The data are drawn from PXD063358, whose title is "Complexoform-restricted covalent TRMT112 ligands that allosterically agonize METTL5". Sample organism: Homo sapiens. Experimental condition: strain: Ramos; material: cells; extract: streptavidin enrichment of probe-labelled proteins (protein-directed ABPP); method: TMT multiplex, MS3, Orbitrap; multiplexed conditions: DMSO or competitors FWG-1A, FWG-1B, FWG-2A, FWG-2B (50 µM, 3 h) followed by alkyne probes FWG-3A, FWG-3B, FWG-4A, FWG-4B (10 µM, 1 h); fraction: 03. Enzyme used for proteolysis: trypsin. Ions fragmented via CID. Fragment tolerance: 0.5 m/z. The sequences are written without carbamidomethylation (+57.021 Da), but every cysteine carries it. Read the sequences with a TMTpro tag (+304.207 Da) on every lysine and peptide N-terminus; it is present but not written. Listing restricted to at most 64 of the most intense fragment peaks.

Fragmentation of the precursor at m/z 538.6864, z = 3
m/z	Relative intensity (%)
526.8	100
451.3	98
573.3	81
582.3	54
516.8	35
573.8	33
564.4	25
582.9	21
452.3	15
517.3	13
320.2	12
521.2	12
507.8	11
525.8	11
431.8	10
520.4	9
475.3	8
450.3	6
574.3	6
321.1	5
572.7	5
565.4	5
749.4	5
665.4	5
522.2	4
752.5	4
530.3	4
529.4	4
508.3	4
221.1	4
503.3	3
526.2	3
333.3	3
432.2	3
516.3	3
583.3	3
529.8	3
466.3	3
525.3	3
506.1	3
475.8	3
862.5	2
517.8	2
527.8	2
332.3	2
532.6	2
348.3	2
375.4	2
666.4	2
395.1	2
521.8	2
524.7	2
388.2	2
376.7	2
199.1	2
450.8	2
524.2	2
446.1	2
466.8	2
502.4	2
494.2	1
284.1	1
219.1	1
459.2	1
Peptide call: AFLLISTLK
Posterior probability: 0.99
Mods: only the fixed ones | Formula: C65[13C]14H134N12[15N]4O18 | Monoisotopic mass: 1613.0413 Da | Precursor mass error: -2.4 ppm | Matched intensity: 53% | Bond coverage: 5 of 8 | Species: Homo sapiens | Neutral mass: 1613.037 Da
What each peak is:
451.3 y1
564.4 y2
665.4 y3
333.3 y3²⁺
752.5 y4
749.4 b4
862.5 b5
431.8 b5²⁺
475.3 b6²⁺
525.8 b7²⁺
582.3 b8²⁺
516.8 b7-H2O²⁺
573.3 b8-H2O²⁺
452.3 y1 iso1
565.4 y2 iso1
666.4 y3 iso1